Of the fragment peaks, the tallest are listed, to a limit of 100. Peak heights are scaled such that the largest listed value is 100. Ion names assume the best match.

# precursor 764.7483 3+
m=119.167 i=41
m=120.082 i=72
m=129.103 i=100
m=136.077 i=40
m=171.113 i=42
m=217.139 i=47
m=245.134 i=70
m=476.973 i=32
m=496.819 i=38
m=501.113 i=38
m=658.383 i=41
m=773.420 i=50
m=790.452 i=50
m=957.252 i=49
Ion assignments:
mz,ion
658.383,y6
773.420,y7
245.134,b2
217.139,a2
120.082,imm F
First choice: MIIIGERINGM[Oxidation]FKDIGEALR - possible
Observed mass: 2291.223 Da

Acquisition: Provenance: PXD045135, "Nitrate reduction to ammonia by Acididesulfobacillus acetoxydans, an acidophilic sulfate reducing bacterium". Biological source: Acididesulfobacillus acetoxydans. Conditions of this sample: strain: DSM 29876; material: cells; medium: anoxic basal medium with glycerol and yeast extract; time: mid-exponential phase; treatment: sulfate as electron acceptor (20 mM sulfate). Cleaved with trypsin. Setup: Orbitrap Exploris 480, HCD.